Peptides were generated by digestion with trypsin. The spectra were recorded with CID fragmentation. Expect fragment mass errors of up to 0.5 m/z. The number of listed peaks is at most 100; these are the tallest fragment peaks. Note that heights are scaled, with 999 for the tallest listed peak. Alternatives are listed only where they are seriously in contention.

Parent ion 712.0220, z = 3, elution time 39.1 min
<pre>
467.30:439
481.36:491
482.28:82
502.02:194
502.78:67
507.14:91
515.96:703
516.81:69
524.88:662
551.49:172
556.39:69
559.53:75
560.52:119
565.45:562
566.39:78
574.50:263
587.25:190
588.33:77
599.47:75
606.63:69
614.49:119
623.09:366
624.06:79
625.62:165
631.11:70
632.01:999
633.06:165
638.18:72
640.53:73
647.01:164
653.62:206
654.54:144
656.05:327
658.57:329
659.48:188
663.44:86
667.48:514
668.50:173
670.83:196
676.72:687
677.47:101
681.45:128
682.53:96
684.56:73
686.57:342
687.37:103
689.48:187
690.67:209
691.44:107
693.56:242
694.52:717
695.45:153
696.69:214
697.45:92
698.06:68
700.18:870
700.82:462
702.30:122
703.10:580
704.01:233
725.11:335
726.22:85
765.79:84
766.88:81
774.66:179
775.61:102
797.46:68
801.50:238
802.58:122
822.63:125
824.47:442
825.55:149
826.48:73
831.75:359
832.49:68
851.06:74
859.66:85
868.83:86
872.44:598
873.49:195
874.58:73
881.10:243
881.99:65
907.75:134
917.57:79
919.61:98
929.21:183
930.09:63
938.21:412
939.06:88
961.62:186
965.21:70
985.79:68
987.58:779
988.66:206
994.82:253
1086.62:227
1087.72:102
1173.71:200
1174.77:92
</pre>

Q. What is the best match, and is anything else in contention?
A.
#1 LERYFDHSVDADVNVNLK | very high, 99%

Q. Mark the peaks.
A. 686.57 = y6, 801.50 = y7, 872.44 = y8, 987.58 = y9, 1086.62 = y10, 1173.71 = y11, 656.05 = y12^2+, 824.47 = b6, 961.62 = b7, 481.36 = b7^2+, 524.88 = b8^2+, 574.50 = b9^2+, 632.01 = b10^2+, 667.48 = b11^2+, 725.11 = b12^2+, 774.66 = b13^2+, 831.75 = b14^2+, 881.10 = b15^2+, 938.21 = b16^2+, 994.82 = b17^2+, 587.25 = y5 or y11^2+, 687.37 = y6 13C, 802.58 = y7 13C, 825.55 = b6 13C, 873.49 = y8 13C, 988.66 = y9 13C, 1087.72 = y10 13C, 1174.77 = y11 13C